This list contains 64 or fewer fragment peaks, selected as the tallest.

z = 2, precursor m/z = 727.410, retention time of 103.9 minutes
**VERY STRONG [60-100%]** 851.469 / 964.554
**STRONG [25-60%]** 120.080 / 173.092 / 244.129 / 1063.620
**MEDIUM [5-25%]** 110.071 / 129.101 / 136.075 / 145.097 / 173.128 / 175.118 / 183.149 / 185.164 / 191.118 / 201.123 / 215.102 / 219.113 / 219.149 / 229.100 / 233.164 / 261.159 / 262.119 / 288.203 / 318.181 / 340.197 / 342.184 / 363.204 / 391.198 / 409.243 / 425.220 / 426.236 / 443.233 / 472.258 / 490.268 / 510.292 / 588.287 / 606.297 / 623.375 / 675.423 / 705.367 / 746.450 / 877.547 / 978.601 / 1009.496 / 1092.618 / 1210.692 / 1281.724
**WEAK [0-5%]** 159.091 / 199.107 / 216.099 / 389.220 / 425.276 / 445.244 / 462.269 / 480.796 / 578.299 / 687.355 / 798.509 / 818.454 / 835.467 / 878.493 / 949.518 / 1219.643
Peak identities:
409.24: y3 +YVK
510.29: y4 +T
623.38: y5 +L
851.47: y7 +PM
426.24: y7^2+
964.55: y8 +L
1063.62: y9 +V
1210.69: y10 +F
1281.72: y11 +A
173.09: b2 +TA
244.13: b3 +A
391.20: b4 +F
490.27: b5 +V
129.10: y1-H2O
472.26: b5-H2O
145.10: a2
363.20: a4
462.27: a5
191.12: int AF-CO
219.11: int AF
229.10: int PM
318.18: int AFV
342.18: int LPM
389.22: int AAFV
443.23: int PMLT
606.30: int PMLTY
705.37: int PMLTYV
120.08: imm. F
136.08: imm. Y
Best match: TAAFVLPMLTYVK
Conf.: confident
Modified residues: none | Formula: C70H112N14O17S | Share of listed intensity explained: 71% | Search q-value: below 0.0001 | Source protein: RNA helicase (TGME49_298020, S8GUE5) | Taxon: Toxoplasma gondii | Neutral mass: 1452.805 Da

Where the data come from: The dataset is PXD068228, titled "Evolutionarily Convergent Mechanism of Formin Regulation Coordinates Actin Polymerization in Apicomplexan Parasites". The sample under study is from Toxoplasma gondii ME49. Experimental condition: strain: ME49; extract: in-gel tryptic digest. The protease here was trypsin. Instrument | Orbitrap Eclipse.